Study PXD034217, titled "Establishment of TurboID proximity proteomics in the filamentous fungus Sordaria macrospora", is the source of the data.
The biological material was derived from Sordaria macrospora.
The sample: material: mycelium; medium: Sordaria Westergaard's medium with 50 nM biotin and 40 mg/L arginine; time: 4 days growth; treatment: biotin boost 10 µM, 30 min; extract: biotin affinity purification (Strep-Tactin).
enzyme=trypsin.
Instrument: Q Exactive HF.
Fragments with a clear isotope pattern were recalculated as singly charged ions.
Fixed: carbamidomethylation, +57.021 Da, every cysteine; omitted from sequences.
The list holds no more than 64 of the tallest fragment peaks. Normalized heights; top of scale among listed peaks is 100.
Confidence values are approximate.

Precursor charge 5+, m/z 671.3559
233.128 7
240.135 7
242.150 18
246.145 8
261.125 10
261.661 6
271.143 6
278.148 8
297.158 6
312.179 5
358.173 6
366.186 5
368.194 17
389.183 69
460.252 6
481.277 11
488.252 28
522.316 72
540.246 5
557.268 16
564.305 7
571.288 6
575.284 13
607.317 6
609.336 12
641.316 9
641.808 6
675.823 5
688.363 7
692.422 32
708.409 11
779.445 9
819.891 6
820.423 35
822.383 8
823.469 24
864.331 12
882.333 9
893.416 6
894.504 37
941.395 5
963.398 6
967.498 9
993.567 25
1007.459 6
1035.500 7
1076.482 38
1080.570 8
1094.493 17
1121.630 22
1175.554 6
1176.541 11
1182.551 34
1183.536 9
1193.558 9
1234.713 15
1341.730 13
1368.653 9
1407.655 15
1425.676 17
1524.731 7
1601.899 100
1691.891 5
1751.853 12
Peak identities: 312.179 [y2] | 522.316 [y4] | 261.661 [y4 2+] | 692.422 [y6] | 823.469 [y7] | 894.504 [y8] | 993.567 [y9] | 1121.630 [y10] | 1234.713 [y11] | 1601.899 [y15] | 1080.570 [y30 3+] | 242.150 [b2] | 607.317 [b5] | 1035.500 [b9] | 1182.551 [b10] | 641.316 [b11 2+] | 1368.653 [b12] | 1425.676 [b13] | 1524.731 [b14] | 819.891 [b15 2+] | 1751.853 [b16] | 675.823 [b12-H2O 2+] | 1407.655 [b13-H2O] | 240.135 [PAA internal] | 271.143 [GVN internal] | 358.173 [SGVN internal] | 368.194 [PAAQ internal] | 481.277 [PAAQL internal] | 609.336 [PAAQLQ internal]
Interpretation: LQVEHPTTEM(ox)VSGVNLPAAQLQVAMGIPLHR (99%)
Chemical formula: C146H242N42O44S2; Theoretical neutral mass: 3351.7432 Da; Matched intensity: 56%; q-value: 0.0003; Observed mass: 3351.743 Da; Order not shown by the fragments: V3-H5, P6-E9, P17-Q20, G26-I27, P28-L29, H30-R31